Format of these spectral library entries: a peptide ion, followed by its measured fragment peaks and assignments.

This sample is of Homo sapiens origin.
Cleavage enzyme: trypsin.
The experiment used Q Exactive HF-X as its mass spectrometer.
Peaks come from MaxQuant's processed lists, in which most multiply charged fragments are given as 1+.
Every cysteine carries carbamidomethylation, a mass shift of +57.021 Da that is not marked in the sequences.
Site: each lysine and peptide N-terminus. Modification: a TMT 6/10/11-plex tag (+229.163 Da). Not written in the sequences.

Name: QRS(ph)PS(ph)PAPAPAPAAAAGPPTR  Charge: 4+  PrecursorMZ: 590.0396
110.071	4	?
112.087	4	immonium R-NH3
115.087	7	internal AA-CO
141.102	31	internal PA-CO
143.082	5	internal AA
152.057	3	?
155.082	7	internal GP
167.082	4	?
169.097	45	internal PA
175.119	15	y1+
176.160	5	?
199.108	8	internal PT
208.108	8	?
227.103	8	?
230.170	35	intact tag
235.640	9	y4++
237.168	29	?
240.134	23	internal APA
266.150	8	internal PAP
268.140	4	?
283.176	3	?
309.192	5	?
311.171	8	internal APAA
317.203	4	?
337.187	15	internal PAPA
356.193	5	y3-NH3+
373.219	12	y3+
376.276	31	?
408.084	5	?
410.240	4	?
438.174	3	?
446.245	18	?
453.246	17	y4-NH3+
463.271	6	?
463.308	16	?
463.698	6	?
470.272	34	y4+
472.703	4	?
473.329	100	?
492.793	15	?
505.277	4	internal PAPAPA
510.268	7	y5-NH3+
515.266	7	?
527.294	58	y5+
574.339	4	?
581.980	4	?
583.352	11	b3-H3PO4+
584.359	14	?
598.331	45	y6+
602.371	4	?
630.294	13	?
669.368	26	y7+
672.137	5	?
740.405	28	y8+
749.426	7	?
767.436	4	?
768.337	21	?
769.190	4	?
811.443	19	y9+
819.384	13	?
837.394	64	?
847.404	38	b5-H3PO4+
865.387	9	?
908.496	15	y10+
913.385	4	?
935.526	4	?
944.455	7	?
966.437	5	?
987.497	8	?
994.432	13	?
1015.493	19	b7-H3PO4+
1085.475	15	a7+
1085.606	7	?
1095.458	4	b7-H2O+
1103.615	4	?
1113.471	45	b7+
1155.588	11	?
1179.546	6	?
1183.583	33	b9-H3PO4+
1210.523	7	b8+
1225.701	4	?
1253.567	14	a9+
1253.694	7	?
1263.549	4	b9-H2O+
1271.707	7	?
1281.560	98	b9+
1287.619	7	?
1323.678	11	?
1341.690	4	?
1351.673	39	b11-H3PO4+
1369.685	6	?
1384.666	5	?
1421.655	15	a11+
1427.714	14	?
1448.741	6	?
1449.650	88	b11+
1519.764	4	b13-H3PO4+
1617.738	5	b13+
1670.879	6	?
2747.743	10	?
Probability correct: 99%